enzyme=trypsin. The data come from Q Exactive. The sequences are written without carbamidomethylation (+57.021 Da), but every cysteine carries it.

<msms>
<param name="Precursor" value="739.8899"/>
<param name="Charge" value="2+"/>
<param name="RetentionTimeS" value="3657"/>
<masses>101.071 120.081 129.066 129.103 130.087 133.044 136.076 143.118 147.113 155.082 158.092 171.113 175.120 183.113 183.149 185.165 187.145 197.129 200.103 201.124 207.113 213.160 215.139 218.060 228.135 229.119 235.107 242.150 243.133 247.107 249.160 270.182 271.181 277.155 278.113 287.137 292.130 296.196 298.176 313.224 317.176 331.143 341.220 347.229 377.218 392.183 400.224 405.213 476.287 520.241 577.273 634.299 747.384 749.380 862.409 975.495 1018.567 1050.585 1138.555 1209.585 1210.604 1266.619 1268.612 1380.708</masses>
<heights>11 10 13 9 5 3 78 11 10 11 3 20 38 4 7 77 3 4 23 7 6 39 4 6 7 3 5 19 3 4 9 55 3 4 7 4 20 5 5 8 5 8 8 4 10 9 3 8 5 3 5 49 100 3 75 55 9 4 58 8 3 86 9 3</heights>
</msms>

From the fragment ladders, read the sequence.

Precursor m/z 739.8899, charge 2+, neutral mass 1477.765 Da.

y ladder (C-terminus first), start = water + proton (19.018):
y1 175.120: +156.102 = R
y(n) 577.273: +402.153 = residues not identified by this step
y(n) 634.299: +57.026 = G
y(n) 747.384: +113.085 = L/I
y(n) 862.409: +115.025 = D
y(n) 975.495: +113.086 = L/I
y(n) 1138.555: +163.060 = Y
y(n) 1209.585: +71.030 = A
y(n) 1266.619: +57.034 = G
Step from the final y ion to the whole peptide (MH+): 212.15 = tentatively L/I + V, order unknown

b fragments, read from the N-terminus, starting with one proton (1.007):
b2 213.160: +212.153 = tentatively L/I + V, order unknown
b3 270.182: +57.022 = G
b4 341.220: +71.038 = A

Together the steps give [212.153]GAYLDLG[402.153]R, with each open stretch written as its mass. L = Leu or Ile.

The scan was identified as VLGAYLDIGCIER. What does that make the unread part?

212.153 Da is VL, whose residues add up to 212.152.
402.153 Da is C[Carbamidomethyl]IE, whose residues add up to 402.157.
Calculated mass 1477.760 Da; observed 1477.765 Da.

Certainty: confident
Peaks accounted for:
| m/z | ion |
|---|---|
| 101.071 | internal GA-CO |
| 129.066 | internal GA |
| 133.044 | imm(C(cam)) |
| 136.076 | imm(Y) |
| 143.118 | internal LG-CO |
| 158.092 | y1-NH3+ |
| 171.113 | internal LG |
| 175.120 | y1+ |
| 185.165 | a2+ |
| 201.124 | internal LD-CO |
| 207.113 | internal AY-CO |
| 213.160 | b2+ |
| 215.139 | internal IE-CO |
| 218.060 | internal GC |
| 229.119 | internal LD |
| 235.107 | internal AY |
| 242.150 | internal LGA |
| 243.133 | internal IE |
| 249.160 | internal YL-CO |
| 270.182 | b3+ |
| 277.155 | internal YL |
| 287.137 | y2-NH3+ |
| 292.130 | internal GAY |
| 313.224 | a4+ |
| 331.143 | internal IGC |
| 341.220 | b4+ |
| 392.183 | internal YLD |
| 400.224 | y3-NH3+ |
| 405.213 | internal LGAY |
| 577.273 | y4+ |
| 634.299 | y5+ |
| 747.384 | y6+ |
| 862.409 | y7+ |
| 975.495 | y8+ |
| 1138.555 | y9+ |
| 1209.585 | y10+ |
| 1266.619 | y11+ |